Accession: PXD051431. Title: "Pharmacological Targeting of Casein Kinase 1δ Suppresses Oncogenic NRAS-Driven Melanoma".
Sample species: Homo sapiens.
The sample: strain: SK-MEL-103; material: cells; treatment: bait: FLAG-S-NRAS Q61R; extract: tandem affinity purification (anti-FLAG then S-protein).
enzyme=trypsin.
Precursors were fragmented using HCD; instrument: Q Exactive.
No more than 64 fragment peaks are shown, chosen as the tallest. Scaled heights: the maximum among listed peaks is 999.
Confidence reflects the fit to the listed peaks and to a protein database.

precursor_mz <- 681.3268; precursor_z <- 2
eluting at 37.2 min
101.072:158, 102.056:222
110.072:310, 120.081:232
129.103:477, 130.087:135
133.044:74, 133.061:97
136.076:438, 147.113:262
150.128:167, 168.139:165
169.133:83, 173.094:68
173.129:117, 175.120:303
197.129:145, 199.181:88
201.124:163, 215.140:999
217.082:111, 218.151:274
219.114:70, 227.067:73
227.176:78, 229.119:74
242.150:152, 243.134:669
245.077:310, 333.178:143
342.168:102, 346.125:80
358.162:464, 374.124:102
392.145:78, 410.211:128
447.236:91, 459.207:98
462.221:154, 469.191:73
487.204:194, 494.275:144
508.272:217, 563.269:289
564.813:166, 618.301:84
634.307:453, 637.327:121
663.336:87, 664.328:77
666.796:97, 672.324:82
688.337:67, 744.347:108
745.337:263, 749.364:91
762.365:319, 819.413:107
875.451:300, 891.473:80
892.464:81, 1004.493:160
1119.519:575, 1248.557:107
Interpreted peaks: imm. Q = 101.07 | imm. E = 102.06 | y1-H2O = 129.10 | y1-NH3 = 130.09 | y1 = 147.11 | internal-AT = 173.09 | y2-NH3 = 201.12 | a2 = 215.14 | internal-ED-CO = 217.08 | y2 = 218.15 | internal-ED-H2O = 227.07 | internal-LQ = 242.15 | b2 = 243.13 | internal-ED = 245.08 | y3 = 333.18 | internal-TED = 346.13 | b3 = 358.16 | a4 = 459.21 | y4 = 462.22 | b4-H2O = 469.19 | b4 = 487.20 | y5 = 563.27 | y6 = 634.31 | precursor-H2O²⁺ = 672.32 | y7-H2O = 744.35 | y7-NH3 = 745.34 | y7 = 762.37 | y8 = 875.45 | y9 = 1004.49 | y10 = 1119.52 | y11 = 1248.56
Possible sequences:
- LEDELQATEDAK	high
PTMs: none
Mass error: +2.4 ppm
Share of listed intensity explained: 65%
Bond coverage: 11 of 11
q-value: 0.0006
Observed mass: 1360.639 Da
Cleavage: one end was not made by the enzyme